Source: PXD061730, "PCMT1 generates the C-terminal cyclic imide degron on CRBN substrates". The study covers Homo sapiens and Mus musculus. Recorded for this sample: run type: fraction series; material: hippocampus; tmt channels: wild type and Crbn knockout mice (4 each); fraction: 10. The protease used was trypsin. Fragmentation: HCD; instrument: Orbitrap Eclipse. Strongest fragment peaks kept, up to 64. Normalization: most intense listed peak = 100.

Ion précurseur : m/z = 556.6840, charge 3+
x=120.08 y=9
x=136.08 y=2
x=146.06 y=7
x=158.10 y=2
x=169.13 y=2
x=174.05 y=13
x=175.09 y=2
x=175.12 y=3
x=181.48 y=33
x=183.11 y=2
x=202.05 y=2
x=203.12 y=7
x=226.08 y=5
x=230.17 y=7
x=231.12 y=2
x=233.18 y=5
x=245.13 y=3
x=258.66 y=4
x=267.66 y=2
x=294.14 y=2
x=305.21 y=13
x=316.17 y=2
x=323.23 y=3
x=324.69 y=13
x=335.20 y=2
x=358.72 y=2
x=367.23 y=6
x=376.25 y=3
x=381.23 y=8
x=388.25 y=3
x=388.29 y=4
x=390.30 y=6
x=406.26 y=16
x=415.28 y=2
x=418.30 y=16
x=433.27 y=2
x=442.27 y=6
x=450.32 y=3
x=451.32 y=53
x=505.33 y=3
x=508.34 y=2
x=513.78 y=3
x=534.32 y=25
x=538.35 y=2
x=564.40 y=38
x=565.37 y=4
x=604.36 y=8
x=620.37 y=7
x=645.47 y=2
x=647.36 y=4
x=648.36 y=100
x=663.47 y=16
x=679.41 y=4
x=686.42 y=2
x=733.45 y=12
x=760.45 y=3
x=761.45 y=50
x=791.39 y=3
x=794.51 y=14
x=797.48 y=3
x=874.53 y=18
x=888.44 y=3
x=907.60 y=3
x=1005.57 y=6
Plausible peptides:
#1 (tmtpro)-TQNIIMVLK(tmtpro), 99%
Modified residues: a TMTpro tag on the N-terminus and a TMTpro tag on K9
Molecular formula: C63[13C]14H136N14[15N]4O19S
Theoretical neutral mass: 1667.0301 Da
Precursor mass error: +0.0 ppm
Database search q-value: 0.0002
Order taken from the database: none
Peak assignments: 203.12 is int MV-CO, 231.12 is int MV, 245.13 is int IM, 305.21 is tag ion, 406.26 is b1, 451.32 is y1, 534.32 is b2, 564.40 is y2, 620.37 is a3, 648.36 is b3, 663.47 is y3, 733.45 is a4, 761.45 is b4, 794.51 is y4, 874.53 is b5, 907.60 is y5, 1005.57 is b6